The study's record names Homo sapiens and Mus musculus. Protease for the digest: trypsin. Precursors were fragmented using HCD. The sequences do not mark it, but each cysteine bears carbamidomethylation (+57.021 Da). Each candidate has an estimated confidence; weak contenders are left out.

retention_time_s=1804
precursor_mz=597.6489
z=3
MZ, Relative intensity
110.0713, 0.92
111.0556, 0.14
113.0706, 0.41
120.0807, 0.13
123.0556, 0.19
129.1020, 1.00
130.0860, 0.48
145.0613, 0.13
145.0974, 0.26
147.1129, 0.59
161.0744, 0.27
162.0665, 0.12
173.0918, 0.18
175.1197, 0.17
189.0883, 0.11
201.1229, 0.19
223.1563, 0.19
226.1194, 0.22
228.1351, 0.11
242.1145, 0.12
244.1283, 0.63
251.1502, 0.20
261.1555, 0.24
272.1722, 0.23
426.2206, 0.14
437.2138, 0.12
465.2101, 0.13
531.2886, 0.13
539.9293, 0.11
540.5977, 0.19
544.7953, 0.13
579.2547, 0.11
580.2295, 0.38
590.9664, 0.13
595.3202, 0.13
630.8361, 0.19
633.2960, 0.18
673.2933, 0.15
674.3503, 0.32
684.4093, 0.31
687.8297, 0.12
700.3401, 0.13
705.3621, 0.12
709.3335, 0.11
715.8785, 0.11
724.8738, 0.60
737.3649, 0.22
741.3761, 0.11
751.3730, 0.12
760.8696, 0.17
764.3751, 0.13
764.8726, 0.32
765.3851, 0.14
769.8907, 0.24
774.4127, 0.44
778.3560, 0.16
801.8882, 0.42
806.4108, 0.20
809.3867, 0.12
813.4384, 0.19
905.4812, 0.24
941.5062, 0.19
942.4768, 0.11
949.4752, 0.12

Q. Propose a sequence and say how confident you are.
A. SGVVTSATFEQPGRQVK (prob. 99%)

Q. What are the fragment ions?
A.
y1: 147.11
y6: 684.41
y8: 941.51
y9++: 544.80
y10++: 595.32
y11++: 630.84
y12++: 674.35
y13++: 724.87
y14++: 774.41
b2: 145.06
b3: 244.13
y1-H2O: 129.10
y1-NH3: 130.09
y13-H2O++: 715.88
b3-H2O: 226.12
b14-H2O++: 700.34
b15-H2O++: 764.38
b15-NH3++: 764.87
Imm-F: 120.08